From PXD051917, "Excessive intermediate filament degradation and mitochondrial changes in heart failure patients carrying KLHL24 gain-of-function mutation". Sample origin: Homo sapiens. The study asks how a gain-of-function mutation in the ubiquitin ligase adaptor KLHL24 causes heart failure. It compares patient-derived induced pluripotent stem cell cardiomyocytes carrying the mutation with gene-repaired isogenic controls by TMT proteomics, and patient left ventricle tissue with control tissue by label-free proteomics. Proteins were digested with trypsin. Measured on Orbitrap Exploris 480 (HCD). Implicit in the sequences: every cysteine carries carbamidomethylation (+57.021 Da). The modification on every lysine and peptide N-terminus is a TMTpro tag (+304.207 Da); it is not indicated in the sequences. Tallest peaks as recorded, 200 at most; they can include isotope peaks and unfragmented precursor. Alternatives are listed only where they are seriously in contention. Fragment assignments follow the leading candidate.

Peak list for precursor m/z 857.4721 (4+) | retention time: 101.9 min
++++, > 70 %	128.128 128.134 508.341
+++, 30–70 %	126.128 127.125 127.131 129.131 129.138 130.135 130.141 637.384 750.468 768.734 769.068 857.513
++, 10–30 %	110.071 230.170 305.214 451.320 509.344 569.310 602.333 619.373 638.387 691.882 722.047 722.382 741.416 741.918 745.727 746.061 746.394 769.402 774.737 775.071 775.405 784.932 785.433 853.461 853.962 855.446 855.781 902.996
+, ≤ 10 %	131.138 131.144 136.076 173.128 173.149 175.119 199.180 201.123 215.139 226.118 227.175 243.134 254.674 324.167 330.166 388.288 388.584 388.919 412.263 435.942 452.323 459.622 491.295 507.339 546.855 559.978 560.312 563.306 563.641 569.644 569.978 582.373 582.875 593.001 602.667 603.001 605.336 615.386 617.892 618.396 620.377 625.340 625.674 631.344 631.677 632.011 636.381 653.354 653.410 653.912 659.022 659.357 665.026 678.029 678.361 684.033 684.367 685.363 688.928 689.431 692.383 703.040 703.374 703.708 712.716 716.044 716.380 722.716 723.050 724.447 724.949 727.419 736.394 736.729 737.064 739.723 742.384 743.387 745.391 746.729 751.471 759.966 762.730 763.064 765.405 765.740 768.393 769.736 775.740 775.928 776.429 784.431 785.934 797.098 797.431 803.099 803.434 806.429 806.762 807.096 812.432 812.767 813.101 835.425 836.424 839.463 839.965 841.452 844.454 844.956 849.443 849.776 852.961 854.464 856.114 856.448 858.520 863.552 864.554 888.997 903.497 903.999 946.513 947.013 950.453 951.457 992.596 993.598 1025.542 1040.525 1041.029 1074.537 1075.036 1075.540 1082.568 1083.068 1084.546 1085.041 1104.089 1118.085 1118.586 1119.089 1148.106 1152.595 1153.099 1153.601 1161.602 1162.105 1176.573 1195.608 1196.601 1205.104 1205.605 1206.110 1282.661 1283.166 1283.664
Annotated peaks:
110.071  H immonium
126.128  reporter
127.125  reporter
127.131  reporter
128.128  reporter
128.134  reporter
129.131  reporter
129.138  reporter
130.135  reporter
130.141  reporter
131.138  reporter
131.144  reporter
173.128  SL-CO internal
199.180  LL-CO internal
201.123  SL internal
215.139  LE-CO internal
227.175  LL internal
243.134  LE internal
254.674  y2++
305.214  cleaved tag
324.167  VSH internal
330.166  SLE internal
451.320  y1
452.323  y1 M+1
491.295  b1
508.341  y2
509.344  y2 M+1
569.310  b9+++
569.644  b9+++ M+1
569.978  b9+++ M+2
602.333  b10+++
602.667  b10+++ M+1
603.001  b10+++ M+2
605.336  b2
619.373  y3-H2O
620.377  y3-H2O M+1
631.344  b11+++
631.677  b11+++ M+1
632.011  b11+++ M+2
637.384  y3
638.387  y3 M+1
665.026  b12+++
684.033  b13+++
684.367  b13+++ M+1
691.882  b6++
692.383  b6++ M+1
703.040  b14+++
703.374  b14+++ M+1
703.708  b14+++ M+2
722.047  b15+++
722.382  b15+++ M+1
722.716  b15+++ M+2
723.050  b15+++ M+3
741.416  b7++
741.918  b7++ M+1
745.727  b16+++
746.061  b16+++ M+1
746.394  b16+++ M+2
746.729  b16+++ M+3
750.468  y4
751.471  y4 M+1
774.737  b17+++
775.071  b17+++ M+1
775.405  b17+++ M+2
775.740  b17+++ M+3
775.928  b8-H2O++
776.429  b8-H2O++ M+1
784.932  b8++
785.433  b8++ M+1
785.934  b8++ M+2
812.432  b18+++
812.767  b18+++ M+1
813.101  b18+++ M+2
835.425  b4
844.454  b9-H2O++
844.956  b9-H2O++ M+1
853.461  b9++
853.962  b9++ M+1
854.464  b9++ M+2
855.446  b19+++
855.781  b19+++ M+1
856.114  b19+++ M+2
856.448  b19+++ M+3
863.552  y5
864.554  y5 M+1
902.996  b10++
903.497  b10++ M+1
903.999  b10++ M+2
946.513  b11++
947.013  b11++ M+1
950.453  b5
951.457  b5 M+1
992.596  y6
993.598  y6 M+1
1025.542  b13++
1082.568  b15++
1083.068  b15++ M+1
1118.085  b16++
1118.586  b16++ M+1
1119.089  b16++ M+2
1152.595  b17-H2O++
1153.099  b17-H2O++ M+1
1153.601  b17-H2O++ M+2
1161.602  b17++
1162.105  b17++ M+1
1282.661  b19++
1283.166  b19++ M+1
1283.664  b19++ M+2
Top candidate: WNTEDKVSHVSTGGGASLELLEGK
Assignment confidence: very strong
Modified residues: only the fixed ones
Chemical formula: C132[13C]21H247N33[15N]6O48
Theoretical neutral mass: 3425.8612 Da
Error: -0.6 ppm
Share of listed intensity explained: 75%
Bond coverage: 22 of 23
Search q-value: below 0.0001
Order not shown by the fragments: T3-E4